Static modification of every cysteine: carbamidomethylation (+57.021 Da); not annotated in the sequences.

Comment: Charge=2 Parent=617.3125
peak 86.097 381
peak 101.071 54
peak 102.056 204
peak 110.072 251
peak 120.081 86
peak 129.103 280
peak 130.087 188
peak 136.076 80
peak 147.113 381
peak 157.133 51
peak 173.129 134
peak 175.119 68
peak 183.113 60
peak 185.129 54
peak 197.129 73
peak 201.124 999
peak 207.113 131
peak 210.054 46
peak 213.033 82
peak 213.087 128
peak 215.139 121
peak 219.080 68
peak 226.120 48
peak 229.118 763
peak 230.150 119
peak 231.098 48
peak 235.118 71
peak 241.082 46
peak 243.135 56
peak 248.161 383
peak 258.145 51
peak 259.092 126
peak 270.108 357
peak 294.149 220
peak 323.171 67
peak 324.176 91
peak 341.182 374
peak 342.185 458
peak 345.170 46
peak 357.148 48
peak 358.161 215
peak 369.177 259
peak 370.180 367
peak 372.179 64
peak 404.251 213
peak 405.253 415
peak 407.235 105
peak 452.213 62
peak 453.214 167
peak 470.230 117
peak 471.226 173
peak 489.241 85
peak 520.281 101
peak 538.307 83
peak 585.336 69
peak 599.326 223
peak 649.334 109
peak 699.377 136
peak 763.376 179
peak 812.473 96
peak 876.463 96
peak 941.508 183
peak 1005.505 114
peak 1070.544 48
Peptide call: VEELNNQLM[Oxidation]K - confident, 99%
Modified residues: oxidation on M9 | Mass error: +2.7 ppm | Backbone bonds with an ion: 7 of 9 | Protein match: Myosin-11 (nmy-1, Q20641) | Position in protein: 1077-1086 | Taxon: Caenorhabditis elegans | Observed mass: 1232.610 Da | Residues the ladder does not order: V1-E2, N6-Q7
Marked peaks:
peak 86.097 381 "Imm-L/I"
peak 101.071 54 "Imm-Q"
peak 102.056 204 "Imm-E"
peak 110.072 251 "none"
peak 120.081 86 "none"
peak 129.103 280 "y1-18"
peak 130.087 188 "y1-17"
peak 136.076 80 "none"
peak 147.113 381 "y1"
peak 157.133 51 "none"
peak 173.129 134 "none"
peak 175.119 68 "none"
peak 183.113 60 "none"
peak 185.129 54 "none"
peak 197.129 73 "none"
peak 201.124 999 "a2"
peak 207.113 131 "none"
peak 210.054 46 "none"
peak 213.033 82 "none"
peak 213.087 128 "none"
peak 215.139 121 "none"
peak 219.080 68 "none"
peak 226.120 48 "none"
peak 229.118 763 "b2"
peak 230.150 119 "y2-64"
peak 231.098 48 "none"
peak 235.118 71 "none"
peak 241.082 46 "none"
peak 243.135 56 "none"
peak 248.161 383 "none"
peak 258.145 51 "none"
peak 259.092 126 "none"
peak 270.108 357 "none"
peak 294.149 220 "y2"
peak 323.171 67 "none"
peak 324.176 91 "none"
peak 341.182 374 "none"
peak 342.185 458 "none"
peak 345.170 46 "none"
peak 357.148 48 "none"
peak 358.161 215 "b3"
peak 369.177 259 "none"
peak 370.180 367 "none"
peak 372.179 64 "internal EEL"
peak 404.251 213 "none"
peak 405.253 415 "none"
peak 407.235 105 "y3"
peak 452.213 62 "none"
peak 453.214 167 "none"
peak 470.230 117 "none"
peak 471.226 173 "none"
peak 489.241 85 "none"
peak 520.281 101 "none"
peak 538.307 83 "none"
peak 585.336 69 "y5-64"
peak 599.326 223 "none"
peak 649.334 109 "y5"
peak 699.377 136 "y6-64"
peak 763.376 179 "y6"
peak 812.473 96 "none"
peak 876.463 96 "y7"
peak 941.508 183 "y8-64"
peak 1005.505 114 "y8"
peak 1070.544 48 "y9-64"

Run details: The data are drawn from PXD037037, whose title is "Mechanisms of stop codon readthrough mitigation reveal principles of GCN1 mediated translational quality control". Species in the dataset: Caenorhabditis elegans and Homo sapiens. Digestion enzyme: trypsin. Instrument: Q Exactive HF; fragmentation: HCD.